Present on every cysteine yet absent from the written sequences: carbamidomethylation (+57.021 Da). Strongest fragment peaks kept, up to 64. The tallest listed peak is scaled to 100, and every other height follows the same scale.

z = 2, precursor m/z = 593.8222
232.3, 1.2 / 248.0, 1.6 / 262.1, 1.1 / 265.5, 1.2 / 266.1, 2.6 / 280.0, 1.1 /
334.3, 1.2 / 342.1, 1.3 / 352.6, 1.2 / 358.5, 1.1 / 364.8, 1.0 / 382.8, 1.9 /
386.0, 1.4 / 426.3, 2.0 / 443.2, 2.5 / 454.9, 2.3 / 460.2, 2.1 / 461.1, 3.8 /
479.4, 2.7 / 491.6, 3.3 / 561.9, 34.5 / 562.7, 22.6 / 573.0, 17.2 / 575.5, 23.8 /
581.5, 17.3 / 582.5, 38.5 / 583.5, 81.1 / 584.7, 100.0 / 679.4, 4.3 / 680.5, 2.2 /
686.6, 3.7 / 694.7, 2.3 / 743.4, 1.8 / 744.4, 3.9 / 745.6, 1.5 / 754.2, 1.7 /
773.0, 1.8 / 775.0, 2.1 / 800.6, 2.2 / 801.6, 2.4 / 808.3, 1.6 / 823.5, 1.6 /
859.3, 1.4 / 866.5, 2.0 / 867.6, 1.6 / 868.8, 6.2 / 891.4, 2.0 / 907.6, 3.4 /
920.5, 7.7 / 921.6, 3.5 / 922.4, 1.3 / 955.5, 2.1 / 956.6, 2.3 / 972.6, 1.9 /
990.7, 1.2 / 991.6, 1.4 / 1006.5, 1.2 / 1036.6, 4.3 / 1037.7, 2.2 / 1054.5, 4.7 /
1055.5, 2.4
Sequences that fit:
- K(+4.03)VM(+15.99)EHVYEK(+4.03) | 0.90
Modified residues: a SILAC label on K1, oxidation on M3 and a SILAC label on K9
Formula: C52H75[2H]8N13O16S
Monoisotopic mass: 1185.6304 Da
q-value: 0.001
Protein: WD repeat-containing protein 48 (WDR48, Q8TAF3)
Protein's organism: Homo sapiens
Neutral mass: 1185.630 Da
Identified fragments:
mz,ion
443.2,y3
679.4,y5
955.5,y7
1054.5,y8
744.4,b6
907.6,b7
426.3,y3-NH3
584.7,precursor-H2O^2
680.5,y5 M+1
745.6,b6 M+1
1055.5,y8 M+1

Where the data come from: The sample was sourced from Homo sapiens. Recorded for this sample: strain: Flp-In T-REx 293; material: cells; time: 3 h induction. Digestion enzyme: trypsin. Data were collected on LTQ Orbitrap Elite. Low-resolution MS/MS; allow 0.5 m/z on fragment masses.